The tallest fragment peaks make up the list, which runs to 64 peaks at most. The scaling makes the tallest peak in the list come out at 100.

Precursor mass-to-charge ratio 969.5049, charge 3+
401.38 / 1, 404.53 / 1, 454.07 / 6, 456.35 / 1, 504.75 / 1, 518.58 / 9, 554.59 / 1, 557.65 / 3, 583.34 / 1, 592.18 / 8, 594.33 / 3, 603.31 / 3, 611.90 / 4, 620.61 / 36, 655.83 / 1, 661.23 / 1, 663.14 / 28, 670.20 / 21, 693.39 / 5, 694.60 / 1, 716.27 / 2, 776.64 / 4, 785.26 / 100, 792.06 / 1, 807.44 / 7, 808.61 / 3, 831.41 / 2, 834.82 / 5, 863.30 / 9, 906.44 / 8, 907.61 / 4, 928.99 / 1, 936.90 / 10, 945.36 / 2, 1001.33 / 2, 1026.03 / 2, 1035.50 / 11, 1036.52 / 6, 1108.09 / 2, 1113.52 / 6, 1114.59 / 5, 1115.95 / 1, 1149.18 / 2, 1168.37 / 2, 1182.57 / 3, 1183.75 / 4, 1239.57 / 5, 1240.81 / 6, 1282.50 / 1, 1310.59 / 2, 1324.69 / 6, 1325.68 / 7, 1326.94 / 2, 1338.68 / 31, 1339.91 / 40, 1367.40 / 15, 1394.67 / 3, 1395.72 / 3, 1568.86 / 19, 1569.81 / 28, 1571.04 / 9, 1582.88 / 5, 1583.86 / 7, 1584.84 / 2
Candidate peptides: {"[+229.1629]-SNYVNVEFGVPFPNPANDLSDLLR": "99%"}
PTMs: a TMT 6/10/11-plex tag on the N-terminus
Calculated mass: 2905.4813 Da
Backbone bonds with an ion: 12 of 23
Stretches of unproven order: S1-Y3, P11-F12, P13-N14, P15-N17, D18-L19, S20-R24
Interpreted peaks:
* 785.26 = y14++
* 620.61 = b9++
* 1338.68 = b10+
* 663.14 = y12++
* 1568.86 = y14+
* 1035.50 = b7+
* 936.90 = y17++ or b15-H2O++
* 863.30 = y16++
* 518.58 = b7++
* 906.44 = b6+
* 807.44 = b5+
* 1324.69 = y12+
* 1036.52 = b7+ iso1
* 1113.52 = y10+
* 693.39 = b4+
* 1582.88 = b12+
* 1239.57 = b9+
* 907.61 = b6+ iso1
* 1182.57 = b8+
* 808.61 = b5+ iso1
* 594.33 = b3+
* 603.31 = y5+
* 831.41 = y7+

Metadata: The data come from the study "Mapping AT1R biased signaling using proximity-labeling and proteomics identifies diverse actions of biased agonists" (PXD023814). Sample species: Homo sapiens. Experimental condition: material: cells (streptavidin-enriched proximity-labeled proteins); genotype: doxycycline-inducible AT1R-APEX overexpression; extract: biotin-streptavidin enrichment; method: TMT multiplexed labeling, Orbitrap. The digestion used trypsin. Dissociation method: CID. Fragment tolerance: 0.5 m/z.